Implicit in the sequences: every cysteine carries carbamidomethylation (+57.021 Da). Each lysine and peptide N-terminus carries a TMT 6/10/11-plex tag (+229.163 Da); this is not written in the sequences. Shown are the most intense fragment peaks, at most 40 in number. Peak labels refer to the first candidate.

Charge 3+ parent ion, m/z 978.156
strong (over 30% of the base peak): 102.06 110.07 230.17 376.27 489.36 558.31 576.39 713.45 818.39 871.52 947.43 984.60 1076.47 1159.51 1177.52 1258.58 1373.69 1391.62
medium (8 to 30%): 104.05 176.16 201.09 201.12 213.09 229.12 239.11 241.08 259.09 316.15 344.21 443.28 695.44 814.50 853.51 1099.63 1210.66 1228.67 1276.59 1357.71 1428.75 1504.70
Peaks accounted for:
376.27 y1
489.36 y2
576.39 y3
713.45 y4
814.50 y5
871.52 y6
984.60 y7
1099.63 y8
1228.67 y9
1357.71 y10
1428.75 y11
344.21 b1
443.28 b2
558.31 b3
818.39 b5
947.43 b6
1076.47 b7
1177.52 b8
1276.59 b9
1391.62 b10
1504.70 b11
695.44 y4-H2O
853.51 y6-H2O
1210.66 y9-H2O
1159.51 b8-H2O
1258.58 b9-H2O
201.09 AE internal
201.12 TV internal
229.12 DI internal
239.11 TH internal
241.08 EE-H2O internal
259.09 EE internal
316.15 TVD internal
102.06 E immonium
104.05 M immonium
110.07 H immonium
230.17 whole tag
Leading candidate: NVDEMEETVDIAEEDLGTHSIK (secure, 99%)
PTMs: only the fixed ones
Backbone bonds with an ion: 20 of 21
Protein match: Uncharacterized protein (NEMVEDRAFT_v1g248510, A7T1G1)
Taxon: Nematostella vectensis

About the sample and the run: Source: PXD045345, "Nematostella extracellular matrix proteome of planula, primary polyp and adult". The analysed material came from Nematostella vectensis. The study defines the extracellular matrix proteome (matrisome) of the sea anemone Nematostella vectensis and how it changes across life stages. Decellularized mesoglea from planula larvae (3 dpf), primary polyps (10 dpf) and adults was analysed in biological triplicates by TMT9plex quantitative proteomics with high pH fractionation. The proteins had been digested by trypsin. Data were collected on Q Exactive.